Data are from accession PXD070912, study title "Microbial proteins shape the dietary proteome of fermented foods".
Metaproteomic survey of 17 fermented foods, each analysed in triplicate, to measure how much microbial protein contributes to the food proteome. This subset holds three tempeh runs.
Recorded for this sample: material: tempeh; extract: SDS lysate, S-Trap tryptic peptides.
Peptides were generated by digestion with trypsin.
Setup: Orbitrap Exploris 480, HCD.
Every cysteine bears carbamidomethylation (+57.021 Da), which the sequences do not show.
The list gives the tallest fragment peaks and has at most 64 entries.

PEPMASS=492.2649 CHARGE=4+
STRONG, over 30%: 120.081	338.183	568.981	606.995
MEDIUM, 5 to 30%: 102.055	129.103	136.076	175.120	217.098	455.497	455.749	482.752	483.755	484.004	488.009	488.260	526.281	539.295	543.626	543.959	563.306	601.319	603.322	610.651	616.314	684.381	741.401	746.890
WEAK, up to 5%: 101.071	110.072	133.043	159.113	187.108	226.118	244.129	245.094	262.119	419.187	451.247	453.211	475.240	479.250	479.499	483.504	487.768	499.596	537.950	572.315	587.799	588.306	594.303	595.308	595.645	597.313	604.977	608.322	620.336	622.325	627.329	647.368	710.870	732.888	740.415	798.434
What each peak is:
175.12,y_1 +R
338.18,y_2 +Y
453.21,y_3 +D
482.75,y_7²⁺
539.30,y_8²⁺ +L
603.32,y_9²⁺ +Q
710.87,y_11²⁺ +SQ
526.28,y_12³⁺ +R
568.98,y_13³⁺ +K
607.00,y_14³⁺ +N
455.50,y_14⁴⁺
262.12,b_2 +FN
543.63,b_13³⁺
245.09,b_2-NH3
487.77,precursor-H2O⁴⁺
488.01,precursor-NH3⁴⁺
101.07,imm Q
120.08,imm F
136.08,imm Y
455.75,y_14⁴⁺ isotope
488.26,precursor-NH3⁴⁺ isotope
543.96,b_13³⁺ isotope
Possible sequences:
* FNKRSQQLQNLRDYR, near certain
PTMs: none | Error: +0.6 ppm | Share of listed intensity explained: 64% | Bond coverage: 10 of 14 | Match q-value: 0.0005 | Precursor neutral mass: 1965.030 Da